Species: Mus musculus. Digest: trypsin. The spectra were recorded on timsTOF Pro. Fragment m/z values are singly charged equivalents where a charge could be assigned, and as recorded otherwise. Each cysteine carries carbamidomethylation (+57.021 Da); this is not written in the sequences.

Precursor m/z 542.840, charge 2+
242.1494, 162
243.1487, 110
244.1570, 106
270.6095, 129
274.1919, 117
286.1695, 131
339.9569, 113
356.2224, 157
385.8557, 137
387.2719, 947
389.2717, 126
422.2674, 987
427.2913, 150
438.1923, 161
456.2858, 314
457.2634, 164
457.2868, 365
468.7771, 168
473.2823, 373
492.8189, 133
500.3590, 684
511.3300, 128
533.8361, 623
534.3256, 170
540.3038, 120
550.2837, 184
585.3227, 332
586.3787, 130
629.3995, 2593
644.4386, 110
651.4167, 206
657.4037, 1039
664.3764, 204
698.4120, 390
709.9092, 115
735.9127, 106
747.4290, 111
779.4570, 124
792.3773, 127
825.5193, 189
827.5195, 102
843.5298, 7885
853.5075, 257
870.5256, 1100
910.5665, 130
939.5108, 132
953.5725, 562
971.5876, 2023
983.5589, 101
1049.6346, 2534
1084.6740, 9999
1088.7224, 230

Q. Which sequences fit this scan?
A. LQK[+86.0368]EILVR
Conf.: 0.90

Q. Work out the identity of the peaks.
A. 242.15: b2 | 274.19: y2 | 387.27: y3 | 422.27: y6 2+ | 456.29: b3 | 457.26: int K[+86.0368]EI | 500.36: y4 | 533.84: parent-H2O 2+ | 534.33: parent-NH3 2+ | 585.32: b4 | 629.40: y5 | 698.41: b5 | 825.52: y6-H2O | 843.53: y6 | 910.57: b7 | 953.57: y7-H2O | 971.59: y7 | 1084.67: parent

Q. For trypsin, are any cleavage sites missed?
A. Count: 0.